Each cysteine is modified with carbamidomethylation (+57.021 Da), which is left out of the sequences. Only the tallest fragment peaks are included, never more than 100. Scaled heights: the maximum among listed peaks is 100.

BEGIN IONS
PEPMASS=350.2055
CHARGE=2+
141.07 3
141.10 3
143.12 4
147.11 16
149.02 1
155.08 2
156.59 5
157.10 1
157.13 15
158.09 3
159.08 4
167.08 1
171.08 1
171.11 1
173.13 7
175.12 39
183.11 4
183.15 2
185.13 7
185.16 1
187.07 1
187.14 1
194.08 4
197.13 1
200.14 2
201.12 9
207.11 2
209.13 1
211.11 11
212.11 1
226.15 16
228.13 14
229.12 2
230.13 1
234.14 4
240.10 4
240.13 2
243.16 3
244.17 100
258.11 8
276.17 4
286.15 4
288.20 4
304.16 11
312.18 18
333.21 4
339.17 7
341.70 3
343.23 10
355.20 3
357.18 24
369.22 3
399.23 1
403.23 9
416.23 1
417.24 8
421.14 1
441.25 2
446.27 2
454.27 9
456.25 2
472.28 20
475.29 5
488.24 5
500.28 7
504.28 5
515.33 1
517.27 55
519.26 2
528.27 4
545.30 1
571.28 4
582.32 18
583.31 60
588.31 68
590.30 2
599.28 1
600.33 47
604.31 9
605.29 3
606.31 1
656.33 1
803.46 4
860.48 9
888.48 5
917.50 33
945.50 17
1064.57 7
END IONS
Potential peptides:
1. [Delta:H(2)C(2)]-SVGSVPK (medium)
2. IGGDLPK (very low)
Another sequence also explains some of the peaks.
Marked peaks for the leading candidate: [(147.11, "y1"), (185.13, "a2"), (226.15, "y2-18"), (244.17, "y2"), (339.17, "b4-18"), (343.23, "y3"), (357.18, "b4"), (456.25, "b5")]

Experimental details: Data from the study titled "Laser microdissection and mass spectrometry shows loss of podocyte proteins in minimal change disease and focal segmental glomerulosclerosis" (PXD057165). The sample material stems from Homo sapiens. Sample details: material: kidney glomeruli (laser-microdissected, FFPE biopsy); clinical group: membranous nephropathy. Digestion enzyme: trypsin. MS instrument: Q Exactive.